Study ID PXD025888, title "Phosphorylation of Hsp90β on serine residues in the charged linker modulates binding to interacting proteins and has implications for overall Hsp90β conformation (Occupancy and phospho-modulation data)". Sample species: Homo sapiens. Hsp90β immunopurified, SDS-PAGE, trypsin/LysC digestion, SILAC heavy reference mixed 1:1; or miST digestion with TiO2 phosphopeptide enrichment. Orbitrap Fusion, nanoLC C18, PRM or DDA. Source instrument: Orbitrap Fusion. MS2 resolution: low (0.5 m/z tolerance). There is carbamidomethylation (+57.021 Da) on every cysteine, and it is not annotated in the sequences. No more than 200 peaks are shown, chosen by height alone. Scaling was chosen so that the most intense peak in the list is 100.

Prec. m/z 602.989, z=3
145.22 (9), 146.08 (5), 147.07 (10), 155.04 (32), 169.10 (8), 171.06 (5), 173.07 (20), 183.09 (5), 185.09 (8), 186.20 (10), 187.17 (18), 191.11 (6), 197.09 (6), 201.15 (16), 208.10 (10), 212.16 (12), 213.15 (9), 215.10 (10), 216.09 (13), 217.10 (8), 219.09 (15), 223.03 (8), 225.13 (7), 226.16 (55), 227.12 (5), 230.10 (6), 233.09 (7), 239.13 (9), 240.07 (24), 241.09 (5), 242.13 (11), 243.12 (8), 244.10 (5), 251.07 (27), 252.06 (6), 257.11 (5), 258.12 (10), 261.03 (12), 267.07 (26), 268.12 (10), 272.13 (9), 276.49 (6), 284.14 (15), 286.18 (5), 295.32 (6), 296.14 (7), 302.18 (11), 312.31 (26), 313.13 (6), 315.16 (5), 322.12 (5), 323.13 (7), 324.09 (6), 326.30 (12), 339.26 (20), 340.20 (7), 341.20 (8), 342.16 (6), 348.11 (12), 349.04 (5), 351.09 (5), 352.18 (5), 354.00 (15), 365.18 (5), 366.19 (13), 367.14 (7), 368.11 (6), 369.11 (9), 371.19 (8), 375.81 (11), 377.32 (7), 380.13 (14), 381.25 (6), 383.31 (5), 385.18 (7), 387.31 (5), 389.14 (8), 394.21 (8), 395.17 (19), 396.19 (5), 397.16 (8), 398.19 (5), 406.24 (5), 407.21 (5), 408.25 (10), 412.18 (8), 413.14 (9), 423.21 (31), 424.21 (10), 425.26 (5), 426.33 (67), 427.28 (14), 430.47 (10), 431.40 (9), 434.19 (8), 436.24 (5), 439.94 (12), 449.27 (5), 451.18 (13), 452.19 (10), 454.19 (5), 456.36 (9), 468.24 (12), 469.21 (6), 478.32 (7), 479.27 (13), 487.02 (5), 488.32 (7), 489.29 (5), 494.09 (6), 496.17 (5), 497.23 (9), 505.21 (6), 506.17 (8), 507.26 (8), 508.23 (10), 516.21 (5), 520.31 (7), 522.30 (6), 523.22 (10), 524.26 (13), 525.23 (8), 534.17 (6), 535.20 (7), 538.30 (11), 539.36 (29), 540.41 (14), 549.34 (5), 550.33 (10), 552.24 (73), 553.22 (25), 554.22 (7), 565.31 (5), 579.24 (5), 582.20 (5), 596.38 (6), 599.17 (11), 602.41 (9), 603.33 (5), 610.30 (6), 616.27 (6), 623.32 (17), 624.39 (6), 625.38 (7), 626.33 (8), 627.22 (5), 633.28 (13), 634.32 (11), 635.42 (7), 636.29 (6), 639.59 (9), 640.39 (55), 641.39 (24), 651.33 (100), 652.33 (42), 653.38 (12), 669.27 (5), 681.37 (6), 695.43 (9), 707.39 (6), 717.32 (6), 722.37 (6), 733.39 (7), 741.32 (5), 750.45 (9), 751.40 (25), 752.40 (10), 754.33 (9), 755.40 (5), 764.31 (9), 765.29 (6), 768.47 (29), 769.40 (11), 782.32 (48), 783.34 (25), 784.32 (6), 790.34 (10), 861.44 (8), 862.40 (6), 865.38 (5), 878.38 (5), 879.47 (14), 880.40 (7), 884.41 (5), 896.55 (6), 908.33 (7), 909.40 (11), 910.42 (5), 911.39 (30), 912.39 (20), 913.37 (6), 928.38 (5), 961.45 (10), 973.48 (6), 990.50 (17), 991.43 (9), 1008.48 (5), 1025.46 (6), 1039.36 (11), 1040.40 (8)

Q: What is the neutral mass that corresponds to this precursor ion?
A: The calculation (m/z − 1.00728) × 3 returns 1805.945 Da.

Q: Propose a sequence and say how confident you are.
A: TAIHEVMEQQTISIAK(+8.01) (prob. 99%)

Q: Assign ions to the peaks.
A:
155.04,y1
173.07,b2
208.10,y2-H2O
226.16,y2
258.12,a3
286.18,b3
326.30,b6 2+
339.26,y3
408.25,y4-H2O
423.21,b4
424.21,b4 M+1
426.33,y4
427.28,y4 M+1
456.36,b8 2+
539.36,y5
540.41,y5 M+1
552.24,b5
553.22,b5 M+1
623.32,y6-NH3 or a6
633.28,b6-H2O
640.39,y6
641.39,y6 M+1
651.33,b6
652.33,b6 M+1
750.45,y7-H2O
751.40,y7-NH3
752.40,y7-NH3 M+1
768.47,y7
769.40,y7 M+1
782.32,b7
783.34,b7 M+1
896.55,y8
911.39,b8
912.39,b8 M+1
1025.46,y9

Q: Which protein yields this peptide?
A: DNA replication licensing factor MCM7 (MCM7, P33993), residues 456 to 471.

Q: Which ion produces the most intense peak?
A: m/z 651.33 is identified as b6, representing the first 6 residues (TAIHEV), charge 1+.

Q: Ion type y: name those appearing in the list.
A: y1, y2, y3, y4, y5, y6, y7, y8 and y9.

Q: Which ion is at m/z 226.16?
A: The ion at m/z 226.16 is y2, corresponding to the last 2 residues (AK), charge 1+.